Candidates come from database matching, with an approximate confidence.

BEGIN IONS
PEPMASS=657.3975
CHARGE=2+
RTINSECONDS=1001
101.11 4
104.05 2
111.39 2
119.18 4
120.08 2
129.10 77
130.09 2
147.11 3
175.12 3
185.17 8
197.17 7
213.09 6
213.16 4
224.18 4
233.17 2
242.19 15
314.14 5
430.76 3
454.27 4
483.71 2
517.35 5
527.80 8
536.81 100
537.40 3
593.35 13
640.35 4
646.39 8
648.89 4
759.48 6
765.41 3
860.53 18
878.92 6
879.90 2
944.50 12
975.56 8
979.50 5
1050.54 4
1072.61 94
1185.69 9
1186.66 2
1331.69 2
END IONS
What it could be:
1) KLPDTLETLRK - very strong
Modifications: none
Share of listed intensity explained: 82%
Backbone bonds with an ion: 8 of 10
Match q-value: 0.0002
Protein: AI-2E family transporter (C3Y92_06715, A0A4P6HIG7)
Protein positions: 98-108
Peak annotations:
ion	m/z
a1+	101.11
y1-H2O+	129.10
y1-NH3+	130.09
y1+	147.11
PD internal	213.09
b2-H2O+	224.18
b2+	242.19
PDT internal	314.14
y7++	430.76
b4+	454.27
y4+	517.35
y9-H2O++	527.80
y9++	536.81
y10++	593.35
y5+	646.39
y6+	759.48
y7+	860.53
y8+	975.56
y9+	1072.61
y10+	1185.69

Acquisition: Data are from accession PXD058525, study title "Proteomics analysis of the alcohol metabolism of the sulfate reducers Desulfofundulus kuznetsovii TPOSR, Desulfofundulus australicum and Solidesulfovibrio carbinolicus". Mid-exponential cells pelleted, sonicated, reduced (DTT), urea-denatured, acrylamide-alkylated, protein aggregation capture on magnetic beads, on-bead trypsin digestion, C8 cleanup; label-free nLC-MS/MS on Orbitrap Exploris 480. Experimental condition: material: cells; genotype: wild type; treatment: electron donor: ethanol; dose: 20 mM; medium: sulfate basal medium with cobalt and vitamin B12; time: mid-exponential phase. The digestion used trypsin. Instrument and fragmentation method: Orbitrap Exploris 480, HCD.